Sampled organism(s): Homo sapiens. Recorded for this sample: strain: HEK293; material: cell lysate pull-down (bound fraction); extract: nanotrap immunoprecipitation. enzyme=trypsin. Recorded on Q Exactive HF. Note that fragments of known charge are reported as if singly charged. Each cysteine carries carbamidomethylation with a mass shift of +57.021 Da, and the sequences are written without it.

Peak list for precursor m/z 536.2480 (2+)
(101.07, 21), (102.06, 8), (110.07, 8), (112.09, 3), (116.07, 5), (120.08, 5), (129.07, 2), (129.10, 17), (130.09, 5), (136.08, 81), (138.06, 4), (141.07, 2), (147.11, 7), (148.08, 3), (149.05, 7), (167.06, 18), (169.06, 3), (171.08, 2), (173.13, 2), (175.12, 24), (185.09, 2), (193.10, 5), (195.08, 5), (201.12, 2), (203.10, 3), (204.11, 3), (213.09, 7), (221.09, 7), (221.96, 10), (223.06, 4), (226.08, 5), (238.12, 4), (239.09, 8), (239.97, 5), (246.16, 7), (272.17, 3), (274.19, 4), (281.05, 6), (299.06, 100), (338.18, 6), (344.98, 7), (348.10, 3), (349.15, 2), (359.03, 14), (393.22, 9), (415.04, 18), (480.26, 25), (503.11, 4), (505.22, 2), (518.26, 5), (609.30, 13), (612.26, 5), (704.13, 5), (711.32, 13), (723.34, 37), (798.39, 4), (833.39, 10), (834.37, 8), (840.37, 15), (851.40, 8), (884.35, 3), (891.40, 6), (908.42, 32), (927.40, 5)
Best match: YGQNESFAR
Estimated probability: 0.99
Not ruled out: none close
Intensity explained: 46%; From protein: Dual specificity protein kinase TTK (TTK, P33981); Residues: 103-111; Protein's organism: Homo sapiens; Residues the ladder does not order: none
Matched peaks:
- 136.08: immonium Y
- 723.34: y6+
- 908.42: y8+
- 480.26: y4+
- 175.12: y1+
- 101.07: immonium Q
- 609.30: y5+
- 833.39: y7-H2O+
- 393.22: y3+
- 102.06: immonium E
- 851.40: y7+
- 834.37: y7-NH3+
- 221.09: b2+
- 246.16: y2+
- 891.40: y8-NH3+
- 193.10: a2+
- 120.08: immonium F
- 112.09: immonium R-NH3
- 349.15: b3+